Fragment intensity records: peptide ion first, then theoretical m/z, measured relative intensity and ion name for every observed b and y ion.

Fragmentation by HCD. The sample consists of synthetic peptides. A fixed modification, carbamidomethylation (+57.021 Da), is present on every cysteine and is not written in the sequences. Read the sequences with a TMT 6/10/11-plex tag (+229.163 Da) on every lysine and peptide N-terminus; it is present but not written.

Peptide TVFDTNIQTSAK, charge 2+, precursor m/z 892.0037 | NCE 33
(331.22, 56)[b1]  (376.28, 59)[y1]  (430.29, 55)[b2]  (447.31, 33)[y2]  (534.34, 36)[y3]  (577.35, 23)[b3]  (635.39, 45)[y4]  (692.38, 100)[b4]
(763.45, 45)[y5]  (793.43, 14)[b5]  (876.54, 19)[y6]  (907.47, 40)[b6]  (990.58, 14)[y7]  (1020.56, 28)[b7]  (1091.63, 53)[y8]  (1148.61, 15)[b8]
(1206.65, 19)[y9]  (1249.66, 7)[b9]  (1336.69, 7)[b10]  (1353.72, 20)[y10]  (1407.73, 6)[b11]  (1452.79, 8)[y11]

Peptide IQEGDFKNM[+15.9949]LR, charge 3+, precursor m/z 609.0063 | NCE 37
(175.12, 68)[y1]  (288.20, 15)[y2]  (343.25, 41)[b1]  (471.31, 24)[b2]  (527.31, 38)[y6^2+]  (600.36, 24)[b3]  (613.33, 9)[y8^2+]  (638.87, 41)[b7^2+]
(657.38, 9)[b4]  (695.89, 50)[b8^2+]  (741.88, 9)[y10^2+]  (769.41, 12)[b9^2+]  (772.40, 100)[b5]  (825.95, 15)[b10^2+]  (919.47, 3)[b6]

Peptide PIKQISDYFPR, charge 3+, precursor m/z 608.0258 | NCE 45
(175.12, 35)[y1]  (210.12, 2)[y3^2+]  (272.17, 36)[y2]  (327.22, 3)[b1]  (399.29, 23)[b3^2+]  (419.24, 10)[y3]  (440.31, 18)[b2]  (463.32, 28)[b4^2+]
(519.86, 7)[b5^2+]  (563.37, 7)[b6^2+]  (582.30, 100)[y4]  (620.89, 80)[b7^2+]  (691.89, 3)[y9^2+]  (697.33, 4)[y5]  (784.36, 10)[y6]  (824.48, 2)[b10^2+]
(897.45, 8)[y7]  (925.62, 1)[b4]  (1025.51, 8)[y8]  (1240.77, 2)[b7]  (1382.76, 2)[y9]

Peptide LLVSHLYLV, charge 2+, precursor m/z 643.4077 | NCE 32
(231.17, 4)[y2]  (343.25, 1)[b1]  (390.25, 100)[b5^2+]  (394.23, 1)[y3]  (446.79, 91)[b6^2+]  (456.34, 2)[b2]  (528.33, 55)[b7^2+]  (555.41, 5)[b3]
(584.87, 12)[b8^2+]  (642.44, 20)[b4]  (779.50, 16)[b5]  (892.58, 6)[b6]  (1055.65, 1)[b7]

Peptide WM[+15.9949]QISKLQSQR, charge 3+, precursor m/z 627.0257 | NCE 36
(175.12, 100)[y1]  (303.18, 13)[y2]  (390.21, 20)[y3]  (416.25, 53)[b1]  (494.81, 20)[y6^2+]  (518.27, 20)[y4]  (538.32, 27)[y7^2+]  (563.28, 13)[b2]
(594.87, 27)[y8^2+]  (624.86, 27)[b6^2+]  (631.35, 27)[y5]  (658.90, 47)[y9^2+]  (681.40, 20)[b7^2+]  (691.34, 20)[b3]  (732.41, 20)[y10^2+]  (745.43, 20)[b8^2+]
(788.95, 7)[b9^2+]  (804.43, 7)[b4]  (852.98, 13)[b10^2+]  (1075.64, 27)[y7]  (1188.73, 7)[y8]